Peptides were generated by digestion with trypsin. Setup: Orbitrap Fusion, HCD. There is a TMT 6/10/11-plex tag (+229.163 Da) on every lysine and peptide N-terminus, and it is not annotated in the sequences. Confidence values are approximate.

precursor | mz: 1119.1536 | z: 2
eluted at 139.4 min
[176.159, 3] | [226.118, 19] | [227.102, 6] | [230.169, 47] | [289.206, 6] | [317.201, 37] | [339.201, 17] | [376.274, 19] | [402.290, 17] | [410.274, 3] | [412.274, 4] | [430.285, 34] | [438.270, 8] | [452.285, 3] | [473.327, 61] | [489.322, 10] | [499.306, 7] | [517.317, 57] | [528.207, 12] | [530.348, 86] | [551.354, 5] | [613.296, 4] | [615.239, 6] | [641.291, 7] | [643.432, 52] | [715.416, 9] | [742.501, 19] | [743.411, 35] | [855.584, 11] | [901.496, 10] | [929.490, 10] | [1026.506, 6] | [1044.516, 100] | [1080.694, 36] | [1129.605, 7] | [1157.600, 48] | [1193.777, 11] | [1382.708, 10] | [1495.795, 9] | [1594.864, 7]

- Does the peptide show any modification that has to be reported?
  No.

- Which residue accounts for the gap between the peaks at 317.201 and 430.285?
  Taking the difference yields 113.084, in agreement with leucine or isoleucine (L/I), residue mass 113.084.

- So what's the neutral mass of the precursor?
  2236.293 Da [(m/z − 1.00728) × 2].

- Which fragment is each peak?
  376.27 = y1; 473.33 = y2; 530.35 = y3; 643.43 = y4; 742.50 = y5; 855.58 = y6; 1080.69 = y8; 1193.78 = y9; 317.20 = b1; 430.29 = b2; 517.32 = b3; 743.41 = b5; 929.49 = b6; 1044.52 = b7; 1157.60 = b8; 1382.71 = b10; 1495.80 = b11; 1594.86 = b12; 412.27 = b2-18; 499.31 = b3-18; 1026.51 = b7-18; 289.21 = a1; 402.29 = a2; 489.32 = a3; 715.42 = a5; 901.50 = a6; 1129.61 = a8; 226.12 = internal-PQ; 227.10 = internal-PE; 339.20 = internal-LPQ; 438.27 = internal-PQLV; 452.29 = internal-LPQL; 528.21 = internal-PEWD; 551.35 = internal-PQLVL; 641.29 = internal-PEWDL; 230.17 = tag ion

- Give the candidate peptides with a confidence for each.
  SISPEWDLPQLVLGPK, 99%

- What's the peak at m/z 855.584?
  The peak at m/z 855.584 is assigned to y6, which represents the last 6 residues (LVLGPK), charge 1+.

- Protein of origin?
  EG:103E12.2 protein (EG:103E12.2, Q9NF33), residues 215 to 230; the same sequence is also encoded elsewhere (other genes: 1).

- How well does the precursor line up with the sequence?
  Expected m/z 1119.1509; deviation +2.4 ppm.

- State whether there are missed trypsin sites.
  It has none.